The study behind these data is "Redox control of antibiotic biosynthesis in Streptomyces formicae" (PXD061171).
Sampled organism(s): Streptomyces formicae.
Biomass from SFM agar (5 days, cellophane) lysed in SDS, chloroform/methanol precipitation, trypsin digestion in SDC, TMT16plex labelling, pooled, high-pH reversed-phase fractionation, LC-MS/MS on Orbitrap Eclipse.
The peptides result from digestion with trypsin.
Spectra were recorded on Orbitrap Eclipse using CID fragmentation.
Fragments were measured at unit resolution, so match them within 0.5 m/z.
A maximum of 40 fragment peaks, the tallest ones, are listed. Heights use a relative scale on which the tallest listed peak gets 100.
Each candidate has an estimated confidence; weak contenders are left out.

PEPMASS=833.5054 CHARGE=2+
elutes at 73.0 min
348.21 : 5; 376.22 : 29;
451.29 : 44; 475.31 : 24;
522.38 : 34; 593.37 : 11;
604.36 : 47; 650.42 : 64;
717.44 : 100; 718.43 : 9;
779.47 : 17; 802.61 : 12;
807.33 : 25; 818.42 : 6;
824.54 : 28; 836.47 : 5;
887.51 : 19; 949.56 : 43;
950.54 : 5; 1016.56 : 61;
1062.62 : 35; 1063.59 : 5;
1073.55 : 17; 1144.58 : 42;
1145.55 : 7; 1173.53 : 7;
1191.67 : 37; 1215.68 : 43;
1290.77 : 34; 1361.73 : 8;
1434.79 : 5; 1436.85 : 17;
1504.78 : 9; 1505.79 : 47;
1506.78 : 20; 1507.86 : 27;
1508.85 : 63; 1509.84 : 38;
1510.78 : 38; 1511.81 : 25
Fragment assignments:
| m/z | ion |
|---|---|
| 451.29 | y1 |
| 522.38 | y2 |
| 593.37 | y3 |
| 650.42 | y4 |
| 779.47 | y5 |
| 836.47 | y6 |
| 949.56 | y7 |
| 1062.62 | y8 |
| 1191.67 | y9 |
| 1290.77 | y10 |
| 376.22 | b1 |
| 475.31 | b2 |
| 604.36 | b3 |
| 717.44 | b4 |
| 887.51 | b6 |
| 1016.56 | b7 |
| 1073.55 | b8 |
| 1144.58 | b9 |
| 1215.68 | b10 |
| 818.42 | y6-H2O |
| 1173.53 | y9-H2O |
| 348.21 | a1 |
| 802.61 | a5 |
| 824.54 | prec-H2O²⁺ |
| 718.43 | b4 13C |
| 950.54 | y7 13C |
| 1063.59 | y8 13C |
| 1145.55 | b9 13C |
Proposed sequence: [TMTpro]-AVELLGEGAAK[TMTpro], 0.99
Modifications: a TMTpro tag on the N-terminus and a TMTpro tag on K11
Chemical formula: C62[13C]14H130N14[15N]4O22
Mass error: +0.3 ppm
Bonds covered: 10 of 10
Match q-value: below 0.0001
Source protein: 2,3,4,5-tetrahydropyridine-2,6-dicarboxylate N-succinyltransferase (dapD, A0A291Q5Z2)
Residues: 53-63
Organism: Streptomyces formicae